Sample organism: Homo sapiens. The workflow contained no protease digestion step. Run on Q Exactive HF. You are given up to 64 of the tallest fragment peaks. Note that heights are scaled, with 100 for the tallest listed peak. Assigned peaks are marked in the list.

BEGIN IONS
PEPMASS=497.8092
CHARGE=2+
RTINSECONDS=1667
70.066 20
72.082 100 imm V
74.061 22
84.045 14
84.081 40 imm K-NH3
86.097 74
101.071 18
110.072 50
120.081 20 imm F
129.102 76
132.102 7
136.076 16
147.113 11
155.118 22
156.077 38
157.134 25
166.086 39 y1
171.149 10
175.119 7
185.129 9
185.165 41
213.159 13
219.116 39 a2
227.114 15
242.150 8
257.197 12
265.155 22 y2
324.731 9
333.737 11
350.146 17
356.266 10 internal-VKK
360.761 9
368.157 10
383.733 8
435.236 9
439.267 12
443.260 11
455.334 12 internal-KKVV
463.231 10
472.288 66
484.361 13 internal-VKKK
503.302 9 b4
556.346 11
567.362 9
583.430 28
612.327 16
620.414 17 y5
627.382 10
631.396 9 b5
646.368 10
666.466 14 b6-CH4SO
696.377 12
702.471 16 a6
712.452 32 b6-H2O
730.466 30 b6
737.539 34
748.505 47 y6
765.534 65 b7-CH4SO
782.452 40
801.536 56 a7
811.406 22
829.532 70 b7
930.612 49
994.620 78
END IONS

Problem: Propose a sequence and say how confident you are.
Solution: M[Oxidation]VKKKVVF
Estimated probability: 0.99
Other possibilities: n/a

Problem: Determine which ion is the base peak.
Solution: m/z 72.082 is identified as imm V, representing the immonium ion of valine.

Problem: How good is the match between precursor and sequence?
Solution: m/z calculated: 497.8095. Resulting error: -0.7 ppm.

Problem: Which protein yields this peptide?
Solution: SUMO-activating enzyme subunit 1 (SAE1, Q9UBE0), residues 206 to 213.